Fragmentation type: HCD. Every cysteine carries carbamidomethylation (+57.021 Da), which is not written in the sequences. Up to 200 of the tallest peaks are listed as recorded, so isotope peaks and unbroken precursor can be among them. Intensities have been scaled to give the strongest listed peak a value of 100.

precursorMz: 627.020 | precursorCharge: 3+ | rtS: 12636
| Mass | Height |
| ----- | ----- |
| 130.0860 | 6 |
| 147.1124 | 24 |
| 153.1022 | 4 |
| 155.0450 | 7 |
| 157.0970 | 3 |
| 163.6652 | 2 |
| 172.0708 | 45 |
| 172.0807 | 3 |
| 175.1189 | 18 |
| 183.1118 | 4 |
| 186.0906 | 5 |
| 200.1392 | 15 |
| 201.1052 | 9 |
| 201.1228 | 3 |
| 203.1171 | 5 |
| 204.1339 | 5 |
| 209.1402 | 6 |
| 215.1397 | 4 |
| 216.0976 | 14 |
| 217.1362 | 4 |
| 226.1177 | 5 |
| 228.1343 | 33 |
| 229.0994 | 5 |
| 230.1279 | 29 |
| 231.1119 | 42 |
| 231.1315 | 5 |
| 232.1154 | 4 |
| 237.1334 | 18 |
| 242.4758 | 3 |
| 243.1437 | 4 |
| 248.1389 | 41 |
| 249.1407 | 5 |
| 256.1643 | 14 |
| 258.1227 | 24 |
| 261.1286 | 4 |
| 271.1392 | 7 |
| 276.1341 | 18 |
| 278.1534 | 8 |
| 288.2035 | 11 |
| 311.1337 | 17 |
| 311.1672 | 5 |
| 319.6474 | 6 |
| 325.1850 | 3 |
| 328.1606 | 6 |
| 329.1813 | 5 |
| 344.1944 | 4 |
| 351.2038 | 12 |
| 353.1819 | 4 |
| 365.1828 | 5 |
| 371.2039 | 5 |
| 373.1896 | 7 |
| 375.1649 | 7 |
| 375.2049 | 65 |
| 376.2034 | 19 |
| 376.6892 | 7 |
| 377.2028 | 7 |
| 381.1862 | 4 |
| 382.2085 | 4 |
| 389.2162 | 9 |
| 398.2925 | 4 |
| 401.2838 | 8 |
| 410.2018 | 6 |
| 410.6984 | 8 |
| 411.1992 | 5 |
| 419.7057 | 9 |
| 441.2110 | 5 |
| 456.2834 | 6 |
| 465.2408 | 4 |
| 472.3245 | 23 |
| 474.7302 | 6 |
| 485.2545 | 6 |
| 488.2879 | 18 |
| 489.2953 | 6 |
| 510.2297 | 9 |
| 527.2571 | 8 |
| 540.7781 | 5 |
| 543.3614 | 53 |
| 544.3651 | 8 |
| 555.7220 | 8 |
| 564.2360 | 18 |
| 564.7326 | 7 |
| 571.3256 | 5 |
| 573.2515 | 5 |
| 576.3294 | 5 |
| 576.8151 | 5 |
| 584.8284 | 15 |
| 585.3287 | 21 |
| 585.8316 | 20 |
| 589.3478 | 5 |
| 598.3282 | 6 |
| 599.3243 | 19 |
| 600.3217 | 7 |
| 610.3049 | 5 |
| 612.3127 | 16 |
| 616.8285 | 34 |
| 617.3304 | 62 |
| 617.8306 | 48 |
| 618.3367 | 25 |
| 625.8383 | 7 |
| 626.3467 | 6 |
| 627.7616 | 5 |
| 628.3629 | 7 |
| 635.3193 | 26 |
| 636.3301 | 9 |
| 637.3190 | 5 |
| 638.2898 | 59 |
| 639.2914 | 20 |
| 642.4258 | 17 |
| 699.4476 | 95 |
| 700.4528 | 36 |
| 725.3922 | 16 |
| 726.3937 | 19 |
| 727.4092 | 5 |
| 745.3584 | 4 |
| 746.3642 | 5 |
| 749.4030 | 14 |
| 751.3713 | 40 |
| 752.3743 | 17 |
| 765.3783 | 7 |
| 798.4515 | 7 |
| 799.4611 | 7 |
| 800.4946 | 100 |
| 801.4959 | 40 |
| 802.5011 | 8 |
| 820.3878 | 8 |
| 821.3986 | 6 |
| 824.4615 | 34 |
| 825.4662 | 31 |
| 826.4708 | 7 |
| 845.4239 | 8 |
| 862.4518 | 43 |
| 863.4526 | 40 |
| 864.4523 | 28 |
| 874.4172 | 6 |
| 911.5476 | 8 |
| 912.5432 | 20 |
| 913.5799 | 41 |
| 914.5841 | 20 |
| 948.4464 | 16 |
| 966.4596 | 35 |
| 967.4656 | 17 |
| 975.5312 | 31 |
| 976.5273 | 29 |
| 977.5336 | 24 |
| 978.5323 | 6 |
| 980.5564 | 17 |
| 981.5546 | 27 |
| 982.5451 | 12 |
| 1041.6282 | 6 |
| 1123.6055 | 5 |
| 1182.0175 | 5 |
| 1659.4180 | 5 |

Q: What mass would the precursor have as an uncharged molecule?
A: Multiplying (m/z − 1.00728) by 3 gives a neutral mass of 1878.038 Da.

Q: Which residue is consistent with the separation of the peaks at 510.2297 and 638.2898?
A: Subtraction gives 128.0601, which matches the residue mass of glutamine (Q) (128.0586).

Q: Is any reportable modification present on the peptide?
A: No reportable modification.

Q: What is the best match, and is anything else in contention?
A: HVSGEQLSQLTGVAAILR [99%]

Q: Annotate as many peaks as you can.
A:
175.1189	y1
209.1402	a2
228.1343	int GVA
237.1334	b2
256.1643	int AAI
288.2035	y2
311.1337	b6-NH3++
319.6474	b6++
329.1813	int QLS
381.1862	b4
401.2838	y3
410.6984	b8-H2O++
411.1992	b8-H2O++ isotope
419.7057	b8++
472.3245	y4
474.7302	b9-H2O++
510.2297	b5
543.3614	y5
544.3651	y5 isotope
610.3049	b12-H2O++
638.2898	b6
639.2914	b6 isotope
642.4258	y6
699.4476	y7
700.4528	y7 isotope
751.3713	b7
752.3743	b7 isotope
800.4946	y8
801.4959	y8 isotope
802.5011	y8 2nd isotope
820.3878	b8-H2O
821.3986	b8-H2O isotope
913.5799	y9
914.5841	y9 isotope
948.4464	b9-H2O
966.4596	b9
967.4656	b9 isotope
1041.6282	y10

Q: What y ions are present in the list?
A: y1, y2, y3, y4, y5, y6, y7, y8, y9 and y10.

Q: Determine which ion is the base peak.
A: m/z 800.4946 = y8; the last 8 residues (TGVAAILR), charge 1+.

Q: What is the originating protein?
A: Protein pelota homolog (PELO, Q9BRX2), residues 350 to 367.

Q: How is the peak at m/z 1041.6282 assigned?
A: m/z 1041.6282 is identified as y10, representing the last 10 residues (QLTGVAAILR), charge 1+.